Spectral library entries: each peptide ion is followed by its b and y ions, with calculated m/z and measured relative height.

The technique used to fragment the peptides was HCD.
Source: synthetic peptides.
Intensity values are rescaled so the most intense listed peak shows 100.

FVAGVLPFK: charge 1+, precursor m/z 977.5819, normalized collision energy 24
<peaks>
(391.234 100) (y3);
(587.355 41) (b6);
(504.318 38) (y4);
(474.271 23) (b5);
(731.445 14) (y7);
(660.408 10) (y6);
(831.476 10) (b8);
(375.203 4) (b4);
(684.408 4) (b7);
(294.181 2) (y2)
</peaks>

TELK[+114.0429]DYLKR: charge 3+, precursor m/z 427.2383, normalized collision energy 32
<peaks>
(694.388 100) (y5);
(525.309 46) (y7++);
(579.361 38) (y4);
(468.767 37) (y6++);
(231.098 36) (b2);
(175.119 34) (y1);
(303.214 29) (y2);
(416.298 29) (y3);
(936.526 23) (y6);
(290.184 14) (y4++);
(589.830 7) (y8++);
(347.698 4) (y5++)
</peaks>

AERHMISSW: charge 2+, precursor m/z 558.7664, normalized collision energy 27
<peaks>
(205.097 100) (y1);
(738.372 99) (b6);
(292.129 74) (y2);
(625.287 53) (b5);
(912.436 50) (b8);
(825.404 44) (b7);
(413.205 38) (b7++);
(456.721 35) (b8++);
(369.689 31) (b6++);
(379.161 23) (y3);
(494.247 22) (b4);
(313.147 17) (b5++);
(357.188 10) (b3);
(458.727 6) (y7++);
(916.446 6) (y7);
(492.245 5) (y4);
(201.087 2) (b2)
</peaks>

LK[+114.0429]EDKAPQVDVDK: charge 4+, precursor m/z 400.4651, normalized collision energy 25
<peaks>
(400.711 100) (y7++);
(400.219 59) (b6++);
(476.235 58) (y4);
(575.304 41) (y5);
(361.208 27) (y3);
(512.775 24) (b8++);
(262.140 23) (y2);
(147.113 21) (y1);
(448.745 16) (b7++);
(622.312 13) (y11++);
(799.431 13) (b6);
(800.415 13) (y7);
(703.362 11) (y6);
(485.272 7) (b3);
(356.229 6) (b2);
(178.618 5) (b2++);
(375.208 5) (b9+++);
(500.277 5) (y9++);
(243.140 4) (b3++);
(342.186 4) (b8+++);
(871.452 4) (y8);
(557.791 3) (y10++);
(728.394 3) (b5);
(288.155 2) (y5++)
</peaks>

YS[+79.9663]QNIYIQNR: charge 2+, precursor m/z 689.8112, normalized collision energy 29
<peaks>
(693.368 100) (y5);
(920.495 32) (y7);
(417.220 30) (y3);
(530.305 30) (y4);
(806.452 24) (y6);
(289.162 9) (y2);
(175.119 4) (y1);
(1048.553 3) (y8);
(331.069 1) (b2);
(573.170 1) (b4)
</peaks>

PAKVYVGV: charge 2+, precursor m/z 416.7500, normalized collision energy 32
<peaks>
(175.108 100) (y2);
(118.086 54) (y1);
(396.261 44) (b4);
(297.192 43) (b3);
(559.324 43) (b5);
(735.440 29) (y7);
(658.392 26) (b6);
(169.097 19) (b2);
(715.414 16) (b7);
(664.403 15) (y6);
(274.176 10) (y3);
(329.700 9) (b6++);
(280.166 8) (b5++);
(437.239 6) (y4);
(536.308 2) (y5);
(358.211 1) (b7++)
</peaks>

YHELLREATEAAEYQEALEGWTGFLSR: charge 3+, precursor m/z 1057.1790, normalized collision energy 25
<peaks>
(923.473 100) (y8);
(1052.516 82) (y9);
(1002.969 59) (b17++);
(757.368 53) (b13++);
(967.450 47) (b16++);
(680.373 41) (y6);
(1165.600 39) (y10);
(579.325 34) (y5);
(1124.032 31) (b19++);
(902.929 30) (b15++);
(1236.637 30) (y11);
(1059.510 27) (b18++);
(866.452 24) (y7);
(657.328 22) (b11++);
(1365.680 22) (y12);
(262.151 21) (y2);
(692.846 21) (b12++);
(838.899 20) (b14++);
(375.235 18) (y3);
(301.130 14) (b2);
(1513.728 14) (b13);
(1242.611 12) (b10);
(1313.648 12) (b11);
(1384.686 12) (b12);
(1493.738 12) (y13);
(621.809 11) (b10++);
(1152.543 11) (b20++);
(175.119 10) (y1);
(522.303 9) (y4);
(1245.582 8) (b21++);
(1012.521 7) (b8);
(430.172 6) (b3);
(1676.792 6) (b14);
(1113.569 5) (b9);
(1296.106 4) (b22++);
(543.256 3) (b4);
(656.340 3) (b5);
(812.441 3) (b6);
(828.904 3) (y14++);
(1398.151 3) (b24++);
(1435.204 3) (y25++);
(1454.693 3) (b25++);
(1656.802 3) (y14);
(557.288 2) (b9++);
(583.304 2) (y10++);
(747.373 2) (y13++);
(941.484 2) (b7);
(1115.027 2) (y20++);
(1324.617 2) (b23++);
(506.764 1) (b8++);
(893.426 1) (y15++);
(1257.598 1) (y22++);
(1785.844 1) (y15);
(1804.850 1) (b15)
</peaks>

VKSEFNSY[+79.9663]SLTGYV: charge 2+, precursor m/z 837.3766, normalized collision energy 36
<peaks>
(281.150 100) (y2);
(1122.450 52) (b9);
(1235.534 28) (b10);
(1393.604 28) (b12);
(118.086 25) (y1);
(228.171 23) (b2);
(705.357 23) (b6);
(1035.418 20) (b8);
(591.314 15) (b5);
(561.729 11) (b9++);
(792.389 11) (b7);
(444.245 10) (b4)
</peaks>

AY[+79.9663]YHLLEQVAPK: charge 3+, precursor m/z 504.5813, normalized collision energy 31
<peaks>
(244.166 100) (y2);
(615.196 68) (b4);
(671.372 40) (y6);
(728.280 35) (b5);
(720.850 34) (y11++);
(147.113 33) (y1);
(784.456 29) (y7);
(549.736 27) (b8++);
(315.203 24) (y3);
(517.803 22) (y9++);
(841.364 21) (b6);
(485.707 20) (b7++);
(897.540 19) (y8);
(970.407 19) (b7);
(315.074 18) (b2);
(1098.466 18) (b8);
(308.102 14) (b4++);
(364.644 14) (b5++);
(414.271 13) (y4);
(599.335 13) (y10++);
(542.330 6) (y5);
(1197.534 5) (b9);
(478.137 3) (b3)
</peaks>

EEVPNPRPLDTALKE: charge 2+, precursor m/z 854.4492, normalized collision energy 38
<peaks>
(259.092 100) (b2);
(276.155 70) (y2);
(1147.574 42) (b10);
(1350.738 30) (y12);
(1319.659 20) (b12);
(1139.642 10) (y10);
(1432.743 10) (b13);
(1248.622 9) (b11);
(389.239 8) (y3);
(822.410 7) (b7);
(358.161 6) (b3);
(561.324 5) (y5);
(675.872 4) (y12++);
(1253.685 4) (y11);
(148.060 3) (y1);
(676.351 3) (y6);
(886.488 3) (y8);
(1449.806 3) (y13);
(460.277 2) (y4);
(725.407 2) (y13++);
(1032.547 2) (b9);
(1042.589 1) (y9)
</peaks>